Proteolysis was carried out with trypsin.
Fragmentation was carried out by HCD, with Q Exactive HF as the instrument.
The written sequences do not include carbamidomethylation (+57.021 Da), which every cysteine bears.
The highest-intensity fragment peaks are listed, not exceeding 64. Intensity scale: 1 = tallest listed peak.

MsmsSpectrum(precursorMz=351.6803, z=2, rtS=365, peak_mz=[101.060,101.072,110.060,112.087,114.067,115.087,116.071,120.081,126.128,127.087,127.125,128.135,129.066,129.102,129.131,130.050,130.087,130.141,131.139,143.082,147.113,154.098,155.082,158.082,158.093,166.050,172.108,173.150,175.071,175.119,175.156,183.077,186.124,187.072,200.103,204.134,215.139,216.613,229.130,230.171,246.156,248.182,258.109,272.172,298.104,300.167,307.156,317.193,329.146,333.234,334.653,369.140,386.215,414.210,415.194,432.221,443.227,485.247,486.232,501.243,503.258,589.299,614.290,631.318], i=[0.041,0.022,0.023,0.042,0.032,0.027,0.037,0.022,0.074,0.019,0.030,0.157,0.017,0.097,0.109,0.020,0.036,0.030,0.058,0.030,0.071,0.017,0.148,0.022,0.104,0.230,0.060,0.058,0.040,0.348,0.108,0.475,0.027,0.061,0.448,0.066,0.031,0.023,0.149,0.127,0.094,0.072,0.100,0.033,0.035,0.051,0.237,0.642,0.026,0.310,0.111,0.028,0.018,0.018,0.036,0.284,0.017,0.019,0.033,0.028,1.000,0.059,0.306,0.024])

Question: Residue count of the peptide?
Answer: 7 residues.

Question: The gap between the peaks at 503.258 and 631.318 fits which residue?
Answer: That is a gap of 128.060, so it matches glutamine (Q) (residue mass 128.059).

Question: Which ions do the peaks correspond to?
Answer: 175.119 y1 +R; 246.156 y2 +A; 317.193 y3 +A; 432.221 y4 +D; 216.613 y4^2; 503.258 y5 +A; 631.318 y6 +Q; 200.103 b2 +AQ; 158.093 y1-17; 229.130 y2-17; 300.167 y3-17; 414.210 y4-18; 415.194 y4-17; 485.247 y5-18; 486.232 y5-17; 614.290 y6-17; 307.156 y6-18^2; 183.077 b2-17; 369.140 b4-17; 172.108 a2; 115.087 internal AA-28; 143.082 internal AA; 187.072 internal AD; 258.109 internal ADA; 329.146 internal ADAA; 101.072 immonium Q; 112.087 immonium R-17

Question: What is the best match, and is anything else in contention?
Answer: AQADAAR (99%)